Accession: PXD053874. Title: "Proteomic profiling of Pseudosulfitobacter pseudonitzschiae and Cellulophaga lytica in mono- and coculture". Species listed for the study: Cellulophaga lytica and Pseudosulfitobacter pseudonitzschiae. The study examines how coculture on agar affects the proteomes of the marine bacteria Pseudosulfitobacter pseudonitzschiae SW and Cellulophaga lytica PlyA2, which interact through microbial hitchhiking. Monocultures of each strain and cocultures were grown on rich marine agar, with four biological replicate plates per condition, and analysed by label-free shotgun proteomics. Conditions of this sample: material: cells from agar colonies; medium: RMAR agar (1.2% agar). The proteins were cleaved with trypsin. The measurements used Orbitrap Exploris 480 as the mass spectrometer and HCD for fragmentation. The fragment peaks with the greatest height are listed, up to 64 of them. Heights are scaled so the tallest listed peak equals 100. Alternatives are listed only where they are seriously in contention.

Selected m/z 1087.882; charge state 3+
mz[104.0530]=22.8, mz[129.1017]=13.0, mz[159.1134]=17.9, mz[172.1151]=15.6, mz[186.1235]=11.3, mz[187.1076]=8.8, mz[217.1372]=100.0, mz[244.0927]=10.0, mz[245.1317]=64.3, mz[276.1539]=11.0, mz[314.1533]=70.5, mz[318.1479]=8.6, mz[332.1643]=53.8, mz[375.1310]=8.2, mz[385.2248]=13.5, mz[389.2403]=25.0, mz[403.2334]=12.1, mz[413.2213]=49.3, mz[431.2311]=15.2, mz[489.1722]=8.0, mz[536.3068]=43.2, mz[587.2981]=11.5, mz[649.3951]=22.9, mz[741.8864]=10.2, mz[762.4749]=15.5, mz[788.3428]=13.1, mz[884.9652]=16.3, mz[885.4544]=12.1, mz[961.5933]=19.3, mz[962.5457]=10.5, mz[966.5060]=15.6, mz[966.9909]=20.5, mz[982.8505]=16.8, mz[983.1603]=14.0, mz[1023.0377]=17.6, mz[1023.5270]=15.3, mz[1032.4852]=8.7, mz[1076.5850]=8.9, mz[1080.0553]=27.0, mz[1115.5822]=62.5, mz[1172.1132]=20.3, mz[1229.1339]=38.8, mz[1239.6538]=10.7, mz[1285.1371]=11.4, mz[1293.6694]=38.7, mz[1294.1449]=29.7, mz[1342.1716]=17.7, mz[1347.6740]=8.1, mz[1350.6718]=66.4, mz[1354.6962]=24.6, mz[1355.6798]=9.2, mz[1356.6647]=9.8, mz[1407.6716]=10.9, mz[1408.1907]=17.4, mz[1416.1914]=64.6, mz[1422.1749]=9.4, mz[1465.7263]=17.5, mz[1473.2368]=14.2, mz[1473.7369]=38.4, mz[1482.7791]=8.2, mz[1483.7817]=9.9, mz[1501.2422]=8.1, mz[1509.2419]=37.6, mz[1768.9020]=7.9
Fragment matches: 104.0530 imm M | 129.1017 y1-H2O | 159.1134 int SV-CO | 187.1076 int SV | 217.1372 a2 | 244.0927 int NE | 245.1317 b2 | 276.1539 y2 | 314.1533 b3-H2O | 318.1479 int SVM | 332.1643 b3 | 375.1310 int MNE | 389.2403 y3 | 403.2334 a4 | 413.2213 b4-H2O | 431.2311 b4 | 489.1722 int MNEN | 536.3068 y4 | 649.3951 y5 | 741.8864 y12++ | 762.4749 y6 | 788.3428 b7-NH3 | 884.9652 y15++ | 966.5060 y16++ | 1023.0377 y17++ | 1032.4852 b9 | 1076.5850 y9 | 1080.0553 y18++ | 1115.5822 y19++ | 1172.1132 y20++ | 1229.1339 y21++ | 1239.6538 y10 | 1285.1371 y22-NH3++ | 1293.6694 y22++ | 1342.1716 y23-NH3++ | 1350.6718 y23++ | 1354.6962 y11 | 1407.6716 y24-NH3++ | 1416.1914 y24++ | 1465.7263 y25++ | 1482.7791 y12 | 1483.7817 y12 iso1 | 1509.2419 y26++ | 1768.9020 y15
Proposed peptides:
1) MLSVMNENIANLYSAQKDYDQALLFLEK, 99%
Modifications: none
Formula: C145H229N35O46S2
Calculated mass: 3260.6097 Da
Intensity explained: 79%
Bonds covered: 21 of 27
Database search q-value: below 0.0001
Protein: histidine kinase (Celly_3142, F0RE04)
Location: 172-199
Taxon: Cellulophaga lytica
Measured neutral mass: 3260.624 Da